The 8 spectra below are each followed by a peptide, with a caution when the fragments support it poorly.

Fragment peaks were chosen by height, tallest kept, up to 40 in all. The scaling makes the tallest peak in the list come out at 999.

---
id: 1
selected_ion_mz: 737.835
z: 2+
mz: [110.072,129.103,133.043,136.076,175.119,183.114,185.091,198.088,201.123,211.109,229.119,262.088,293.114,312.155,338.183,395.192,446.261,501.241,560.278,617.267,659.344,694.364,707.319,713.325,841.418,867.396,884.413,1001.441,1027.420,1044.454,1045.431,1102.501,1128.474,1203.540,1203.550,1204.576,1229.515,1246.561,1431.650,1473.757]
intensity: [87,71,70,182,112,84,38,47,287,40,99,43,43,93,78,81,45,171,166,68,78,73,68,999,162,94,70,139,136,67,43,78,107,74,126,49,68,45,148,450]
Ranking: no peptide assigned

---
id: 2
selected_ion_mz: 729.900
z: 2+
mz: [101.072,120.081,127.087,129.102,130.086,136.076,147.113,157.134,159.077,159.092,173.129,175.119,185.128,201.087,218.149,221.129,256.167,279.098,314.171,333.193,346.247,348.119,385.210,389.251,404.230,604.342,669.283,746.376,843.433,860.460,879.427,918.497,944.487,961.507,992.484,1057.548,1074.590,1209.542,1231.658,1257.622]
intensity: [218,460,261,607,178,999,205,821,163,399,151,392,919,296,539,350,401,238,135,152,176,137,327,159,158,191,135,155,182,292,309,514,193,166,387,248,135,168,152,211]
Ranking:
1. ALAELTGWEVK(carb)KA: 80%
2. ALAELTGWEVKK(carb)A: 5%
Fragment matches (first sequence): {"157.134": "a_2", "159.092": "Imm-W", "185.128": "b_2", "218.149": "y_2", "256.167": "b_3", "314.171": "int. LAE", "385.210": "b_4", "389.251": "y_3", "843.433": "y_7-NH3", "860.460": "y_7", "944.487": "y_8-NH3", "961.507": "y_8", "1074.590": "y_9"}

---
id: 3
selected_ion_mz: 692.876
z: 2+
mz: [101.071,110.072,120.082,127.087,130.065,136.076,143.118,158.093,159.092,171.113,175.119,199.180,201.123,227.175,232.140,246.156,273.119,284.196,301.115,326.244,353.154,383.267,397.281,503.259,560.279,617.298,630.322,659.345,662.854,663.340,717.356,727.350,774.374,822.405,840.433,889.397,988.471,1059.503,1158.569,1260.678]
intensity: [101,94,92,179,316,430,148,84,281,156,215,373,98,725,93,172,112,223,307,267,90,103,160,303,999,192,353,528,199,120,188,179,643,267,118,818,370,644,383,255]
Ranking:
1. ILVAVDGSPVSD(cam)R: 65%
Fragment matches: {"143.118": "int. VA-CO", "158.093": "y_1-NH3", "171.113": "int. VA", "175.119": "y_1", "199.180": "a_2", "227.175": "b_2", "284.196": "int. LVA", "326.244": "b_3", "383.267": "int. LVAV", "397.281": "b_4", "630.322": "y_5", "717.356": "y_6", "774.374": "y_7", "889.397": "y_8", "988.471": "y_9", "1059.503": "y_10", "1158.569": "y_11"}

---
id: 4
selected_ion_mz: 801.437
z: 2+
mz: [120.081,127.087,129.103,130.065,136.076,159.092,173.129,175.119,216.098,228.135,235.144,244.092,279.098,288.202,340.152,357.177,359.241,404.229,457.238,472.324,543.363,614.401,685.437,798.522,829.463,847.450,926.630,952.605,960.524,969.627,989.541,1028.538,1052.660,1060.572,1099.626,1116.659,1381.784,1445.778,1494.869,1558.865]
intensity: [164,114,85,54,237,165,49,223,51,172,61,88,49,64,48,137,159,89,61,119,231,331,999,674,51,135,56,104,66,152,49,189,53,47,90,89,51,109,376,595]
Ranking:
1. INEEM(ox)K(carb)IAAALALR: 90%
Mods: oxidation on M5 and carbamylation on K6
Calculated mass: 1600.8607 Da
Intensity explained: 55%
Fragment matches: {"175.119": "y_1", "216.098": "int. NE-CO", "228.135": "b_2", "244.092": "int. NE", "288.202": "y_2", "340.152": "b_3-NH3", "357.177": "b_3", "359.241": "y_3", "472.324": "y_4", "543.363": "y_5", "614.401": "y_6", "685.437": "y_7", "798.522": "y_8", "969.627": "y_9", "1052.660": "y_10-CH4SO", "1099.626": "y_10-NH3", "1116.659": "y_10"}

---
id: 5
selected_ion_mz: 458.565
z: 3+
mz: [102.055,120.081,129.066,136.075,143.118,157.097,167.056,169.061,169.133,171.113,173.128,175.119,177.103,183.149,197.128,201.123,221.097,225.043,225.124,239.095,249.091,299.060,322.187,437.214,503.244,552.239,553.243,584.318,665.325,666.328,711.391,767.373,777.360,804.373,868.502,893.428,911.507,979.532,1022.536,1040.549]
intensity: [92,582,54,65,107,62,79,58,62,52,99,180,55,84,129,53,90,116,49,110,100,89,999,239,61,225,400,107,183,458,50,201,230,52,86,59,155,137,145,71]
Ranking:
1. EGFESIEHVK(carb)R: 40%
Fragment matches: {"102.055": "a_1", "120.081": "Imm-F", "169.061": "b_2-H2O", "175.119": "y_1", "711.391": "y_5", "911.507": "y_7", "1022.536": "y_8-H2O", "1040.549": "y_8"}

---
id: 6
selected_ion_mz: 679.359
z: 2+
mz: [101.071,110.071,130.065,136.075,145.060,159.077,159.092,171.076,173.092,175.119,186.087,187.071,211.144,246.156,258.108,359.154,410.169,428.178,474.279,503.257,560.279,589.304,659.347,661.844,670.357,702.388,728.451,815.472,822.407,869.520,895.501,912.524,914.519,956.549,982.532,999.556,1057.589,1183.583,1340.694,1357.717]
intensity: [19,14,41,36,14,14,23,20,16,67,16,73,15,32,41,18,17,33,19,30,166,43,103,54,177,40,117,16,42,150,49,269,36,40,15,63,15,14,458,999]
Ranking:
1. GEATSPLIDK(carb)QR: 90%
Mods: carbamylation on K10
Calculated mass: 1356.6997 Da
Intensity explained: 28%
Fragment matches: {"101.071": "Imm-Q", "159.077": "a_2", "175.119": "y_1", "187.071": "b_2", "258.108": "b_3", "359.154": "b_4", "428.178": "b_5-H2O", "474.279": "y_3", "589.304": "y_4", "670.357": "precursor-H2O++", "702.388": "y_5", "815.472": "y_6", "895.501": "y_7-NH3", "912.524": "y_7", "982.532": "y_8-NH3", "999.556": "y_8", "1183.583": "b_11"}

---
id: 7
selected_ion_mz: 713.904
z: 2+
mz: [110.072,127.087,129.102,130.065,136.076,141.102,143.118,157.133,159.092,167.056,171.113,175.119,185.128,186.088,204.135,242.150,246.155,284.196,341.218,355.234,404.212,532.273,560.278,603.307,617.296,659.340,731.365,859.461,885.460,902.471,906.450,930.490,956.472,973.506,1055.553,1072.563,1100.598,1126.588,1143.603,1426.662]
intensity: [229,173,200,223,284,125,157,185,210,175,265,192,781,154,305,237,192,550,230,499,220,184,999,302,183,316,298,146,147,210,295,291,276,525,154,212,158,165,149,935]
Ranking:
1. IAVAVAK(carb)QAQAEGK: 90%
Mods: carbamylation on K7
Calculated mass: 1425.7940 Da
Intensity explained: 53%
Fragment matches: {"129.102": "y_1-H2O", "143.118": "int. AV-CO", "157.133": "a_2", "171.113": "int. AV", "185.128": "b_2", "204.135": "y_2", "242.150": "int. AVA", "284.196": "b_3", "341.218": "int. AVAV", "355.234": "b_4", "404.212": "y_4", "532.273": "y_5", "603.307": "y_6", "731.365": "y_7", "902.471": "y_8", "956.472": "y_9-NH3", "973.506": "y_9", "1055.553": "y_10-NH3", "1072.563": "y_10", "1126.588": "y_11-NH3", "1143.603": "y_11"}

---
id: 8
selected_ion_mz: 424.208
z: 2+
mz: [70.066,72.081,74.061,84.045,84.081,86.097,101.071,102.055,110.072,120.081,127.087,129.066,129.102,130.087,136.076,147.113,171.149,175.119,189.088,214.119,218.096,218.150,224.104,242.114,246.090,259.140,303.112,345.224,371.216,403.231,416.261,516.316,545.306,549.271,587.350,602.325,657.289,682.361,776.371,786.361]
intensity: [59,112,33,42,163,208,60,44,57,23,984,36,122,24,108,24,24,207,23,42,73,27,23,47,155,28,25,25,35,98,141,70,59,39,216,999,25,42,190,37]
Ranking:
1. (carb)-AMGEAAVR: 50%
Fragment matches: {"72.081": "Imm-V", "84.045": "Imm-E-H2O", "102.055": "Imm-E", "175.119": "y_1", "218.096": "a_2", "246.090": "b_2", "303.112": "b_3", "345.224": "y_3", "416.261": "y_4", "545.306": "y_5", "602.325": "y_6"}

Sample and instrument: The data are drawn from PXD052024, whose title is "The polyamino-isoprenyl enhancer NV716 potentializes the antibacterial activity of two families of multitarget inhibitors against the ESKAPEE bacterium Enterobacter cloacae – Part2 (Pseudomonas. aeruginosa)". The sample comes from Pseudomonas aeruginosa BWHPSA046. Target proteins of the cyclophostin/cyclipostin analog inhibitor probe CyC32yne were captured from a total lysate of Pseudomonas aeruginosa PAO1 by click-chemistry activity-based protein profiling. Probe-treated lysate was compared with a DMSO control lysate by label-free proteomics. Lysate (1 mg/mL) incubated with CyC32yne 200 µM or DMSO overnight; click reaction with desthiobiotin-PEG3-azide; acetone precipitation; streptavidin enrichment; in-gel trypsin digestion; nanoLC-MS/MS on Q Exactive Plus (HCD). Digestion: trypsin. Recorded on Q Exactive Plus. The software merged each recognised isotope cluster into one peak at charge 1.